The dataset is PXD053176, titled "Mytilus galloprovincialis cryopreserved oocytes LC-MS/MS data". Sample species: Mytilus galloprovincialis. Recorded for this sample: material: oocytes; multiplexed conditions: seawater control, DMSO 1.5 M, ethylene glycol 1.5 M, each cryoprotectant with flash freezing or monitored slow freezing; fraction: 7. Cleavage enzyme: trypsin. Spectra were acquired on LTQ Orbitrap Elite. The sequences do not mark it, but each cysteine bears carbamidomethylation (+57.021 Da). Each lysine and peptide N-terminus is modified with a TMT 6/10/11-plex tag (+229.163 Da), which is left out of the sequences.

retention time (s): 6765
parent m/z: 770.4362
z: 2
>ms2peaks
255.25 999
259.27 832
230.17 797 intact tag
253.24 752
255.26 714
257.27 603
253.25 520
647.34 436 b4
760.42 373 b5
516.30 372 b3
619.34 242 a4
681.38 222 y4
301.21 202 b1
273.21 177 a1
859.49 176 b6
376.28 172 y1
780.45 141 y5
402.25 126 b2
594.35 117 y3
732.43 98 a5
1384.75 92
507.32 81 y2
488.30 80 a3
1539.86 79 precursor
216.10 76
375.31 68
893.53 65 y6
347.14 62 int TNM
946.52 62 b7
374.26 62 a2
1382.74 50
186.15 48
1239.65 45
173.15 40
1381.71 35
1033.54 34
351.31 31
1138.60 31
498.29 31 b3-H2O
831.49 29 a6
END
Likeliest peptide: ATNMLVSSMK (high)
Chemical formula: C60[13C]8H120N14[15N]2O19S2
Calculated monoisotopic mass: 1538.8566 Da
Error: +0.8 ppm
Share of listed intensity explained: 46%
Backbone bonds with an ion: 9 of 9
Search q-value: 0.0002
Protein match: Carnitine O-palmitoyltransferase 2 (MGAL_10B052332, A0A8B6EIF1)
Location: 164-173
Taxon: Mytilus galloprovincialis
Residues the ladder does not order: none